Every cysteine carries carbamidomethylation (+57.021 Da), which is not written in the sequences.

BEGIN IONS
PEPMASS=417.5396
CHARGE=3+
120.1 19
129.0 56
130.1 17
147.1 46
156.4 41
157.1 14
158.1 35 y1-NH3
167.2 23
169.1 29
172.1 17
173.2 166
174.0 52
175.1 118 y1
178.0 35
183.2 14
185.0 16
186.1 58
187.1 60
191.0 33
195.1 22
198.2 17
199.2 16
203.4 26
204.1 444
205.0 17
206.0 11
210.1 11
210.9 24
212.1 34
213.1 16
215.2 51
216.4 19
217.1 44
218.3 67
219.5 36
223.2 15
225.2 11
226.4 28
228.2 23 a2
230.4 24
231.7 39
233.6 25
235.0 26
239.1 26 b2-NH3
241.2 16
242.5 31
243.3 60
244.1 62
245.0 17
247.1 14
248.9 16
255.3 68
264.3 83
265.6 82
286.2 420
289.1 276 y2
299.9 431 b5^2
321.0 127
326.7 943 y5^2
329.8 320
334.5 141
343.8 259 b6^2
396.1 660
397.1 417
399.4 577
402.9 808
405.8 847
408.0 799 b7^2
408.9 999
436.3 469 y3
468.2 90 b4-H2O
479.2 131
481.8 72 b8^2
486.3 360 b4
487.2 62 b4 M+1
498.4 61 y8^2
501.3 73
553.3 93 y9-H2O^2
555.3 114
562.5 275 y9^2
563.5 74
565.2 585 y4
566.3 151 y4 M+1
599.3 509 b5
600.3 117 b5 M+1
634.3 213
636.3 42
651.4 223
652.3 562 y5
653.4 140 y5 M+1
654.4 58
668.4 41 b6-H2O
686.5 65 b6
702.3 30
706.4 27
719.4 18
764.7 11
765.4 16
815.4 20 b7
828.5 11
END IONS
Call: [Delta:H(2)C(2)]-TKTEISEM[Oxidation]NR, probability 80%

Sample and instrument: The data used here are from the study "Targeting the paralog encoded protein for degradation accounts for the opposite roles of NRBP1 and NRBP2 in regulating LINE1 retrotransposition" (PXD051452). In terms of species, the sample is from Homo sapiens. Conditions of this sample: strain: MCF-7; material: cells; extract: immunoprecipitate, in-gel trypsin digest. Digested with trypsin. Fragment tolerance: 0.5 m/z.